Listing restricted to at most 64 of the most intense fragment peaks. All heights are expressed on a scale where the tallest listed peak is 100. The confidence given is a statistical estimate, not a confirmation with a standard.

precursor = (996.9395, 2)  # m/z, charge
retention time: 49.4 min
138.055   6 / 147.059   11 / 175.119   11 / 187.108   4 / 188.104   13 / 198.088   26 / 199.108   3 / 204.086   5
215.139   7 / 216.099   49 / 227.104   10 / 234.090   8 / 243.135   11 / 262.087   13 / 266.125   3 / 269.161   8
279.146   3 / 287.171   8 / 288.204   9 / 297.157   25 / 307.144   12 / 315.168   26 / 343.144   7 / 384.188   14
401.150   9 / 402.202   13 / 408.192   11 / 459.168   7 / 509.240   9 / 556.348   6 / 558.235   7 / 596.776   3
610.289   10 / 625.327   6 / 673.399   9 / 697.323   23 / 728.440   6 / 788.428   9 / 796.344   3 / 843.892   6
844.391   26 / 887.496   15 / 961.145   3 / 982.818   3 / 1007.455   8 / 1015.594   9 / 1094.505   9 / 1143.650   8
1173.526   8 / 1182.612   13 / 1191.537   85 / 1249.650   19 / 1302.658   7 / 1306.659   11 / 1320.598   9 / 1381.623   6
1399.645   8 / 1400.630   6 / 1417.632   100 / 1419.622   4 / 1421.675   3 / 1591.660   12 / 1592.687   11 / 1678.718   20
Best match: NTVSC(pam)PEPSYFSTTTC(cam)K (prob. 90%)
Modified residues: propionamide on C5 and carbamidomethylation on C16; Elemental formula: C84H129N21O31S2; Monoisotopic mass: 1991.8605 Da; Mass error: +2.0 ppm; Matched intensity: 68%; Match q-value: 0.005; Order not fixed by the main ion series: N1-T2, P8-S9, C16-K17
Peak labels: 187.108: internal VS | 188.104: a2+ | 198.088: b2-H2O+ | 199.108: internal PE-CO | 216.099: b2+ | 227.104: internal PE | 234.090: internal SC(pam)-CO | 262.087: internal SC(pam) | 287.171: a3+ | 297.157: b3-H2O+ | 307.144: y2+ | 315.168: b3+ | 384.188: b4-H2O+ | 401.150: internal C(pam)PE | 402.202: b4+ | 408.192: y3+ | 509.240: y4+ | 558.235: b5-H2O+ | 610.289: y5+ | 697.323: y6+ | 796.344: y13++ | 844.391: y7+ | 1007.455: y8+ | 1173.526: y10-H2O+ | 1191.537: y10+ | 1320.598: y11+ | 1417.632: y12+ | 1591.660: y13+ | 1678.718: y14+

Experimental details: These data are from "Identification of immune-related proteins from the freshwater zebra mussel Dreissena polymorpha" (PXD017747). This one is from Dreissena polymorpha. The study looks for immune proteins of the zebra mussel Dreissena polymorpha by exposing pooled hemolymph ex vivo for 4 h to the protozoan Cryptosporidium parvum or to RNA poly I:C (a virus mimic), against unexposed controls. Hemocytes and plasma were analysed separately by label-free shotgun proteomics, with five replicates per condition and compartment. Digestion protease: trypsin. The spectra were recorded on Q Exactive HF.